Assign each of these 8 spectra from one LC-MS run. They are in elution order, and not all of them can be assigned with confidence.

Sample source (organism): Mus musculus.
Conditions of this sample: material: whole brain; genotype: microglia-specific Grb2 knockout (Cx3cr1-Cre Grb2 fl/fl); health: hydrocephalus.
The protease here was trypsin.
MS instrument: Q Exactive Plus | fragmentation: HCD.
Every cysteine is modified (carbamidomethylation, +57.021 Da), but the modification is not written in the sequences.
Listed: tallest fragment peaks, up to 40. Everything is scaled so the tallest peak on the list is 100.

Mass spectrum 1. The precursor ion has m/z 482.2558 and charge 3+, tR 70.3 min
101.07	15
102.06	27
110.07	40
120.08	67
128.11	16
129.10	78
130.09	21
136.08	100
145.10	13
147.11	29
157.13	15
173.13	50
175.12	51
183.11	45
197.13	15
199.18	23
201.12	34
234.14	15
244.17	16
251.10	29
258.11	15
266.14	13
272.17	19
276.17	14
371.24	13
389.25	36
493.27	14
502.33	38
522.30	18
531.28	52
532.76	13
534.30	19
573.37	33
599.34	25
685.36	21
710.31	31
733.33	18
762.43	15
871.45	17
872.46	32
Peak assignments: 147.11 is y_1 +K, 234.14 is y_2 +S, 531.28 is y_5 +PEA, 266.14 is y_5++, 733.33 is y_7 +SD, 599.34 is b_5, 129.10 is y_1-H2O, 130.09 is y_1-NH3, 102.06 is immonium E
Proposed peptides:
* KLLDELSDPEASK (90%)
Chemical formula: C62H105N15O24 | Calculated monoisotopic mass: 1443.7457 Da

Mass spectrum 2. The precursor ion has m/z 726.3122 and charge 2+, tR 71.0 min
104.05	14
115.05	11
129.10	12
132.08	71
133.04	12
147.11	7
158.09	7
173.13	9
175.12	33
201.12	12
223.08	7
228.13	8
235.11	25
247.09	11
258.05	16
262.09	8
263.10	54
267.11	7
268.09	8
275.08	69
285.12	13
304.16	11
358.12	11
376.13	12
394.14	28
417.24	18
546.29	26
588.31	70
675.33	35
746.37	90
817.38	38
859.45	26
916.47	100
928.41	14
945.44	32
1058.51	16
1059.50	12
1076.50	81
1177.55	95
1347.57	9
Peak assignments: 175.12 is y_1 +R, 304.16 is y_2 +E, 417.24 is y_3 +L, 546.29 is y_4 +E, 675.33 is y_5 +E, 746.37 is y_6 +A, 859.45 is y_7 +L, 916.47 is y_8 +G, 1076.50 is y_9 +C, 1177.55 is y_10 +T, 275.08 is b_2 +NC, 376.13 is b_3 +T, 158.09 is y_1-NH3, 258.05 is b_2-NH3, 358.12 is b_3-H2O, 247.09 is a_2, 262.09 is internal-CT, 133.04 is immonium C(cam)
Proposed peptides:
* NCTCGLAEELER (90%)
Chemical formula: C56H94N18O23S2 | Calculated monoisotopic mass: 1450.6181 Da

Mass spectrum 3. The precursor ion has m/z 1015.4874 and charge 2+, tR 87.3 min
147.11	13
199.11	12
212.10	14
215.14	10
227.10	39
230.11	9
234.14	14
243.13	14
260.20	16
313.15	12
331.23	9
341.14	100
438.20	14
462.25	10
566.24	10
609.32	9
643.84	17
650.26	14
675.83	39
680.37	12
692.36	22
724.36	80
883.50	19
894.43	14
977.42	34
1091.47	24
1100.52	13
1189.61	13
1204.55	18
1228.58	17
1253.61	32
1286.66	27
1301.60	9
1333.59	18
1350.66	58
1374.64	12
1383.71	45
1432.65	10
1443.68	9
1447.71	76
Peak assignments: 147.11 is y_1 +K, 260.20 is y_2 +L, 331.23 is y_3 +A, 1253.61 is y_11, 1350.66 is y_12 +P, 675.83 is y_12++, 1447.71 is y_13 +P, 724.36 is y_13++, 894.43 is y_16++ +PEN, 243.13 is b_2 +LE, 1189.61 is y_11-CH4SO, 1286.66 is y_12-CH4SO, 643.84 is y_12-CH4SO++, 1383.71 is y_13-CH4SO, 692.36 is y_13-CH4SO++, 566.24 is b_5-NH3, 215.14 is a_2, 341.14 is internal-PEN, 438.20 is internal-PENP
Proposed peptides:
* LEPENPPPYEEAM(ox)SVALK (90%)
Chemical formula: C90H140N20O31S | Calculated monoisotopic mass: 2028.9714 Da
Likely also present: QTIENSQGAYQEAFDISK (2+), giving 230.11 is b_2, 234.14 is y_2, 462.25 is y_4, 609.32 is y_5, 1100.52 is y_9, 1228.58 is y_11, 1443.68 is y_13

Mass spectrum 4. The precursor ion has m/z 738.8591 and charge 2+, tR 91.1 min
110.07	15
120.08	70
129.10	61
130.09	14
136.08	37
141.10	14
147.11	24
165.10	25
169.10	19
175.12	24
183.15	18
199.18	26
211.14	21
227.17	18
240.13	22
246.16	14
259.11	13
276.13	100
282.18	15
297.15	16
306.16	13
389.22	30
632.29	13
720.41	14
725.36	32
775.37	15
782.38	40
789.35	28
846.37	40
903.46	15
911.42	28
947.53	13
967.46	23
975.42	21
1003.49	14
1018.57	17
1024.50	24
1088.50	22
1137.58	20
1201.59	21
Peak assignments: 175.12 is y_1 +R, 789.35 is y_7, 846.37 is y_8 +G, 975.42 is y_9 +E, 1088.50 is y_10 +L, 1201.59 is y_11 +I, 276.13 is b_2 +FQ, 389.22 is b_3 +I, 725.36 is y_7-CH4SO, 782.38 is y_8-CH4SO, 911.42 is y_9-CH4SO, 1024.50 is y_10-CH4SO, 1137.58 is y_11-CH4SO, 259.11 is b_2-NH3, 120.08 is immonium F
Proposed peptides:
* FQILEGPPESM(ox)GR (99%)
Chemical formula: C64H101N17O21S | Calculated monoisotopic mass: 1475.7079 Da

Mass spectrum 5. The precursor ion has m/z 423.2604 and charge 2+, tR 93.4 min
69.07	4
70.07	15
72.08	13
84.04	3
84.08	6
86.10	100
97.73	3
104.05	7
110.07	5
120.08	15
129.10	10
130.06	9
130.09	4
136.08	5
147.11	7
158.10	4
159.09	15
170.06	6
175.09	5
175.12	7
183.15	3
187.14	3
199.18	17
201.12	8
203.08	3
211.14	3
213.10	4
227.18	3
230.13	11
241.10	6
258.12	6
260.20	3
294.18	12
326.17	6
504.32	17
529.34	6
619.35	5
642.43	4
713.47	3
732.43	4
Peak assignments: 147.11 is y_1 +K, 260.20 is y_2 +L, 619.35 is y_5 +LMD, 732.43 is y_6 +I, 227.18 is b_2 +LI, 129.10 is y_1-H2O, 130.09 is y_1-NH3, 199.18 is a_2, 84.08 is immonium K-NH3, 86.10 is immonium L/I, 104.05 is immonium M
Proposed peptides:
* LILMDLK (45%)
* LPDLFIK (10%)
* another sequence or form (45%)

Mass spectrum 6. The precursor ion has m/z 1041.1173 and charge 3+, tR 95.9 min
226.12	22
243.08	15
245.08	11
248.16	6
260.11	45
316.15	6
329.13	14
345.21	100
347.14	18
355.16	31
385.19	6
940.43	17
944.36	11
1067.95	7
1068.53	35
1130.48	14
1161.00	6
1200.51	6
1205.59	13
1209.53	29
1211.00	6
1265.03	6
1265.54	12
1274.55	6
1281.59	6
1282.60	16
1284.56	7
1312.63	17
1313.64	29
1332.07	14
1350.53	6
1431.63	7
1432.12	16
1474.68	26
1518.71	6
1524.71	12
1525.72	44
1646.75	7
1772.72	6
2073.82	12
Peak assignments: 248.16 is y_2 +TK, 345.21 is y_3 +P, 1068.53 is y_9, 1205.59 is y_10 +H, 1474.68 is y_13 +GPD, 1646.75 is y_15 +GD, 1067.95 is y_19++, 1161.00 is y_20++ +W, 1209.53 is y_21++ +P, 1431.63 is y_25++, 260.11 is b_2 +MQ, 347.14 is b_3 +S, 1200.51 is y_21-H2O++, 1265.03 is y_22-H2O++, 1265.54 is y_22-NH3++, 243.08 is b_2-NH3, 329.13 is b_3-H2O, 245.08 is internal-DE, 316.15 is internal-SLD, 385.19 is internal-PWT, 1432.12 is y_25++ iso1
Proposed peptides:
* MQSLDEPWTEEEGDGPDHPYYNSVPTK (90%)
Chemical formula: C136H193N33O50S | Calculated monoisotopic mass: 3120.3295 Da

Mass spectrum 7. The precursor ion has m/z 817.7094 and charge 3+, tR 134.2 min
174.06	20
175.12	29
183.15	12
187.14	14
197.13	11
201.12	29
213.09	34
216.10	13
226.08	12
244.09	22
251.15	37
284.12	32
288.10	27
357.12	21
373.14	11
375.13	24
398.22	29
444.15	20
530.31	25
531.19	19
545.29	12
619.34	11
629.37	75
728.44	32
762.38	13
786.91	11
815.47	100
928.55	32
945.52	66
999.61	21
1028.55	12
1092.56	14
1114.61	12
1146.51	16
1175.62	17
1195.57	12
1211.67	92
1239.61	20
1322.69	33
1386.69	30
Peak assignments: 175.12 is y_1 +R, 530.31 is y_4 +NQL, 629.37 is y_5 +V, 728.44 is y_6 +V, 815.47 is y_7 +S, 928.55 is y_8 +L, 1114.61 is y_10 +DA, 1211.67 is y_11 +P, 174.06 is b_1 +(ac)-M, 288.10 is b_2 +N, 375.13 is b_3 +S, 357.12 is b_3-H2O, 444.15 is b_4-H2O, 531.19 is b_5-H2O, 201.12 is internal-LS, 213.09 is internal-PD, 216.10 is internal-NE-CO, 226.08 is internal-NE-H2O, 244.09 is internal-NE, 284.12 is internal-PDA, 373.14 is internal-NEE
Proposed peptides:
* (ac)-MNSSSSTMNEEPDALSVVNQLR (99%)
Chemical formula: C98H163N29O40S2 | Calculated monoisotopic mass: 2450.1054 Da

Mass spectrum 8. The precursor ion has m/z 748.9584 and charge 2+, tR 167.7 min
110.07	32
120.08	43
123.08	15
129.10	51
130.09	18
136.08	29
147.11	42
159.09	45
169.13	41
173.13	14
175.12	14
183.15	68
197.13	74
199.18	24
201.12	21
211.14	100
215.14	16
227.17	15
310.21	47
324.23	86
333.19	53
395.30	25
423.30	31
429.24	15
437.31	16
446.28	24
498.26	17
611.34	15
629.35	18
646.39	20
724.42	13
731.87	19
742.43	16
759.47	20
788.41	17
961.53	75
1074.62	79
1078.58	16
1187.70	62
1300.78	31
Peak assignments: 147.11 is y_1 +K, 333.19 is y_2 +W, 446.28 is y_3 +L, 646.39 is y_5 +SL, 759.47 is y_6 +L, 961.53 is y_8 +SD, 1074.62 is y_9 +L, 1187.70 is y_10 +L, 1300.78 is y_11 +L, 197.13 is b_2 +VP, 310.21 is b_3 +L, 423.30 is b_4 +L, 129.10 is y_1-H2O, 130.09 is y_1-NH3, 169.13 is a_2, 395.30 is a_4, 173.13 is internal-LS-CO, 183.15 is internal-PL-CO, 199.18 is internal-LL-CO, 201.12 is internal-LS, 211.14 is internal-PL, 227.17 is internal-LL, 324.23 is internal-PLL, 429.24 is internal-LLSD, 437.31 is internal-PLLL, 159.09 is immonium W
Proposed peptides:
* VPLLLSDLSLLWK (99%)
Chemical formula: C73H121N15O18 | Calculated monoisotopic mass: 1495.9014 Da